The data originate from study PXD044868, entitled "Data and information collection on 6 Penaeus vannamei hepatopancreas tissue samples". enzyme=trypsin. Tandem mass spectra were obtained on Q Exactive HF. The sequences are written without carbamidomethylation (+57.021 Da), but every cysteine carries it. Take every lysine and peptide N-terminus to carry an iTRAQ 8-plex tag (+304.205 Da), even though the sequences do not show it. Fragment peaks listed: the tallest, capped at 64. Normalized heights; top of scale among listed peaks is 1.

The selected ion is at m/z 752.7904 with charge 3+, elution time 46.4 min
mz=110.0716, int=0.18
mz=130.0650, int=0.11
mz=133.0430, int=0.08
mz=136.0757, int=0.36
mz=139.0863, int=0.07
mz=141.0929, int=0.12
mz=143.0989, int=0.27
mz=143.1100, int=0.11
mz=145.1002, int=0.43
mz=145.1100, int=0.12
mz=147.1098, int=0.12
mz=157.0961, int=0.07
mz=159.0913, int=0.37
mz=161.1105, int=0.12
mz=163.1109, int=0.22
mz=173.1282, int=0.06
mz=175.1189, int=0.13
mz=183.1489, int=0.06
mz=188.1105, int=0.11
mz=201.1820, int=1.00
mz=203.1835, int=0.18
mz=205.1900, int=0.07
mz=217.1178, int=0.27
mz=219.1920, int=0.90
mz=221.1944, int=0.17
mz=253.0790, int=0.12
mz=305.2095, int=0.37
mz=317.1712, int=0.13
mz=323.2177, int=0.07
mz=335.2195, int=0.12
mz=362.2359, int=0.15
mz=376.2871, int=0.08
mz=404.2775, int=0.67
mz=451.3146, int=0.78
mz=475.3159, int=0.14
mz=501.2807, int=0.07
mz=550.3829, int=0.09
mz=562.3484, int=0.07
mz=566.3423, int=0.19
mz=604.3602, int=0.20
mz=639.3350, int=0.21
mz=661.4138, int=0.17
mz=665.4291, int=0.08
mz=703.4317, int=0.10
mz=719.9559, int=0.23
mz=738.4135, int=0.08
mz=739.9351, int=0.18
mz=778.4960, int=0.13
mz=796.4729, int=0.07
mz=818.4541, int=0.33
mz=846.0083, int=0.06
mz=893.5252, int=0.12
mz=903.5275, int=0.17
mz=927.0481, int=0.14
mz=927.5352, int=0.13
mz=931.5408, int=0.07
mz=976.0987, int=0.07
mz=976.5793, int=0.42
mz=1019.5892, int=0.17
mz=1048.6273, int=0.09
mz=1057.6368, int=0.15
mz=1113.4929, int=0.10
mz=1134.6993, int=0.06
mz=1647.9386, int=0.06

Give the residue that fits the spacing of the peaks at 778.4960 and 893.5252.
Gap: 115.0292 | Match: aspartate (D) | Residue mass: 115.0269

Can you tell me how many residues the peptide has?
Residue count: 12.

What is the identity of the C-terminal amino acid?
Lysine (K).

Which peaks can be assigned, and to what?
451.3146 = y1, 566.3423 = y2, 778.4960 = y4, 893.5252 = y5, 719.9559 = y7^2, 927.0481 = y11^2, 404.2775 = b1, 475.3159 = b2, 604.3602 = b3, 703.4317 = b4, 818.4541 = b5, 931.5408 = b6, 739.9351 = b8^2, 796.4729 = b9^2, 846.0083 = b10^2, 903.5275 = b11^2, 376.2871 = a1, 661.4138 = internal-DIK, 305.2095 = tag ion

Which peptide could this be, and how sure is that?
VAEVDIKDLVDK
Probability correct: 99%